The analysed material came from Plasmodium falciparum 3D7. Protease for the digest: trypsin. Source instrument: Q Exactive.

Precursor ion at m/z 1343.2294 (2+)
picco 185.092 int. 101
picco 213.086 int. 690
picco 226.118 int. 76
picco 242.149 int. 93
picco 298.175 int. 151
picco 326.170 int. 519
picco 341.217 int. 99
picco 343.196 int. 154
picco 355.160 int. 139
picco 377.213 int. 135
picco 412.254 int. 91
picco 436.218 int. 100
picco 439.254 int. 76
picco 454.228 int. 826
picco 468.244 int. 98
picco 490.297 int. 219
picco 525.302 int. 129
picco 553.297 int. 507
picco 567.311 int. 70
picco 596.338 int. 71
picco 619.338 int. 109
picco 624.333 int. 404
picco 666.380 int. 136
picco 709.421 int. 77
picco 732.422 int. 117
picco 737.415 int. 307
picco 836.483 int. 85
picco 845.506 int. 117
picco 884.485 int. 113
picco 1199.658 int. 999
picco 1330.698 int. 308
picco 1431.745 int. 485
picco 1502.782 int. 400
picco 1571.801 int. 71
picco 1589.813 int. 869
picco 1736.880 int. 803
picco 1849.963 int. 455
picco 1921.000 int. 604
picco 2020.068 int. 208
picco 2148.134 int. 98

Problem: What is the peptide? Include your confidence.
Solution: LVPDIQVALFSATMPQEILELTTR - very high

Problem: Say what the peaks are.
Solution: 377.213: y3, 490.297: y4, 619.338: y5, 732.422: y6, 845.506: y7, 1199.658: y10, 1330.698: y11, 1431.745: y12, 1502.782: y13, 1589.813: y14, 1736.880: y15, 1849.963: y16, 1921.000: y17, 2020.068: y18, 2148.134: y19, 666.380: b6, 836.483: b8, 1571.801: y14-H2O, 185.092: internal-PD-CO, 213.086: internal-PD, 226.118: internal-PQ, 242.149: internal-IQ, 326.170: internal-PDI, 341.217: internal-IQV, 355.160: internal-PQE, 412.254: internal-IQVA, 454.228: internal-PDIQ, 468.244: internal-PQEI, 553.297: internal-PDIQV, 624.333: internal-PDIQVA

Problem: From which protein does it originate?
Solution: RNA helicase (PF3D7_1468700, Q8IKF0), residues 193 to 216.

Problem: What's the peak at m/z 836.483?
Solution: m/z 836.483 = b8; the first 8 residues (LVPDIQVA), charge 1+.